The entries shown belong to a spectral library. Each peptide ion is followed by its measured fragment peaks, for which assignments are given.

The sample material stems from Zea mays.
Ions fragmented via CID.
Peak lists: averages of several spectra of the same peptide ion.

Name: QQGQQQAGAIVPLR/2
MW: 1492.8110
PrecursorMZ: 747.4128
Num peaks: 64
185.088 14
246.170 12
266.124 13
267.183 14
287.130 13
312.168 12
365.173 22
365.187 17
385.251 63 y3
452.174 12
466.170 13
467.213 13
485.313 24
544.271 14
547.216 14
577.787 12
594.836 14
596.742 17
597.396 16 y5
611.333 15
624.253 15
634.268 21
634.309 12
650.284 23
655.317 14
659.293 15
661.276 14
668.435 15 y6
675.359 17
681.269 16
683.371 17 y13++
683.877 34
698.305 15 b6
701.322 13
705.322 17
725.284 16
725.455 56 y7
731.333 17
734.282 13
738.398 64 p-H2O++
738.849 41
738.900 100 p-H2O++ M+1
739.880 46
741.339 12
752.323 18 b7-NH3
774.429 29
796.488 64 y8
809.348 42 b8-NH3
832.431 15
861.403 15
880.366 32
880.383 57 b9-NH3
880.402 40
897.387 24
897.400 22 b9
924.555 35 y9
977.722 13
993.452 16 b10-NH3
1018.510 23
1052.609 20 y10
1055.595 18
1092.561 13
1103.510 20
1167.522 15
Confidence in the match: 0.99